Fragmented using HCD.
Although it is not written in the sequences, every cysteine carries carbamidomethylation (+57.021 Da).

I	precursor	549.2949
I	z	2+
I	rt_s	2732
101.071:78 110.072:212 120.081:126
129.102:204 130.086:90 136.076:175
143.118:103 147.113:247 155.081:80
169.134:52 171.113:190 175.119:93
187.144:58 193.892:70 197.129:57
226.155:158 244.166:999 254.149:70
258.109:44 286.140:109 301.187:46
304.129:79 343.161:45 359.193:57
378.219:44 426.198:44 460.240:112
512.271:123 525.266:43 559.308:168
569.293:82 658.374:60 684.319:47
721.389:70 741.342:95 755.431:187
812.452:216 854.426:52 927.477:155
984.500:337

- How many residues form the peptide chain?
  Residues: 11.

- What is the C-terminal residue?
  Lysine, symbol K.

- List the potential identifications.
  LGDGPVVTDPK [very strong]

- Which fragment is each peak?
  [(244.166, "y2"), (984.500, "y10"), (147.113, "y1"), (812.452, "y8"), (129.102, "y1-H2O"), (171.113, "b2"), (755.431, "y7"), (559.308, "y5"), (226.155, "y2-H2O"), (927.477, "y9"), (512.271, "internal PVVTD"), (460.240, "y4"), (286.140, "b3"), (143.118, "a2"), (130.086, "y1-NH3"), (155.081, "internal GP"), (254.149, "internal GPV"), (721.389, "b8-H2O"), (658.374, "y6"), (197.129, "internal PV"), (359.193, "y3"), (169.134, "internal PV-CO"), (854.426, "b9"), (343.161, "b4"), (378.219, "y7++")]

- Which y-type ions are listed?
  y1, y2, y3, y4, y5, y6, y7, y8, y9 and y10.

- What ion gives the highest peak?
  The m/z 244.166 peak is y2, meaning the last 2 residues (PK), charge 1+.